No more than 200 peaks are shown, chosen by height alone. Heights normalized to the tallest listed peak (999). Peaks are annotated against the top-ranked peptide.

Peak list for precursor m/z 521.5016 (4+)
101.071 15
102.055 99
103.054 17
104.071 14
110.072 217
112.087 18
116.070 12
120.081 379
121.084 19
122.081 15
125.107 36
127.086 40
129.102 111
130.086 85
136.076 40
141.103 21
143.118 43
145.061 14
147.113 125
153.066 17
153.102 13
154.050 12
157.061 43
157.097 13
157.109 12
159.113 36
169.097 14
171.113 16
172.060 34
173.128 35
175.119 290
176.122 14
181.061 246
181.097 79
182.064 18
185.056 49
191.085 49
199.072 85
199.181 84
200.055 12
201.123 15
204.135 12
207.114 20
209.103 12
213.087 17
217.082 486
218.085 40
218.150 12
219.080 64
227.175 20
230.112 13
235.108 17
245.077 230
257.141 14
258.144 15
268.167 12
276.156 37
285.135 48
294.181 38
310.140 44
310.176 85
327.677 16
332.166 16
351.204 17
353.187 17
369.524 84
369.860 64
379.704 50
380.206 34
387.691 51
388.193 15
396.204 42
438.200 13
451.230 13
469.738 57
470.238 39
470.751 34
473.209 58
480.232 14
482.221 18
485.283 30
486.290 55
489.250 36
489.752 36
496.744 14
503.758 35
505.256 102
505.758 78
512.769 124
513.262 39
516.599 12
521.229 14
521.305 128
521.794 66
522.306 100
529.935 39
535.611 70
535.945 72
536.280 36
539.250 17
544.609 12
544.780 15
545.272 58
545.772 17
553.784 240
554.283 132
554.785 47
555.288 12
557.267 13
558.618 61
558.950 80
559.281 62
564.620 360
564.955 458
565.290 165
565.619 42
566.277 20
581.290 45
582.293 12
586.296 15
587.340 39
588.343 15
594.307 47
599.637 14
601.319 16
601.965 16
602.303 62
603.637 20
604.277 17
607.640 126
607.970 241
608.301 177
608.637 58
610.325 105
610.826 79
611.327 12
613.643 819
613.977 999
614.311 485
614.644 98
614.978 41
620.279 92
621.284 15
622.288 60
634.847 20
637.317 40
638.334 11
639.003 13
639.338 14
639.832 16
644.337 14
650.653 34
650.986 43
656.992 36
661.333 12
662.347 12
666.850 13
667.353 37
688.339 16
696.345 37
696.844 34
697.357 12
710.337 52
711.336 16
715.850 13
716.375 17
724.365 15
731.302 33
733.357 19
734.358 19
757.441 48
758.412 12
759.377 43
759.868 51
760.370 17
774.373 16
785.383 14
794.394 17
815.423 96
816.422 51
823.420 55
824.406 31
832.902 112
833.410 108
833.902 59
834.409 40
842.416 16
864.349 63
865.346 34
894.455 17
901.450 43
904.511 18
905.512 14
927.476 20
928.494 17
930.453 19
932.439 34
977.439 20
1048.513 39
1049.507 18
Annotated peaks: 102.055 is immonium E | 110.072 is immonium H | 112.087 is immonium R-NH3 | 120.081 is immonium F | 121.084 is immonium F isotope | 141.103 is int. PA-CO | 145.061 is int. SG | 157.109 is y1-H2O | 169.097 is int. PA | 175.119 is y1 | 176.122 is y1 isotope | 207.114 is int. FS-CO | 209.103 is int. HA | 217.082 is a2 | 218.085 is a2 isotope | 235.108 is int. FS | 245.077 is b2 | 257.141 is int. FH-CO | 285.135 is int. FH | 327.677 is y5++ | 369.524 is y9+++ | 369.860 is y9+++ isotope | 387.691 is y6-NH3++ | 388.193 is y6-NH3++ isotope | 396.204 is y6++ | 469.738 is y7++ | 470.238 is y7++ isotope | 480.232 is int. AHRD | 496.744 is y8-NH3++ | 505.256 is y8++ | 505.758 is y8++ isotope | 516.599 is y13+++ | 535.611 is y14+++ | 535.945 is y14+++ isotope | 536.280 is y14+++ 2nd isotope | 544.780 is y9-H2O++ | 545.272 is y9-NH3++ | 545.772 is y9-NH3++ isotope | 553.784 is y9++ | 554.283 is y9++ isotope | 554.785 is y9++ 2nd isotope | 555.288 is y9++ 3rd isotope | 564.620 is y15+++ | 564.955 is y15+++ isotope | 565.290 is y15+++ 2nd isotope | 566.277 is y4-NH3 | 601.319 is y10-H2O++ | 610.325 is y10++ | 610.826 is y10++ isotope | 611.327 is y10++ 2nd isotope | 613.643 is y16+++ | 613.977 is y16+++ isotope | 614.311 is y16+++ 2nd isotope | 614.644 is y16+++ 3rd isotope | 637.317 is y5-NH3 | 696.345 is y12++ | 696.844 is y12++ isotope | 774.373 is y6-NH3 | 794.394 is y14-NH3++ | 864.349 is b8 | 865.346 is b8 isotope | 977.439 is b9
Suggested sequence: DEFSGRGDLPAFHAHRDR (0.99)
Modifications: none
Formula: C89H131N31O28
Species: Homo sapiens
Neutral mass: 2081.977 Da
Stretches of unproven order: D1-E2, G7-D8, A14-D17

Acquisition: Source species: Homo sapiens. Conditions of this sample: method: Q Exactive, LC-MS/MS. Protease for the digest: trypsin. Dissociation method: HCD.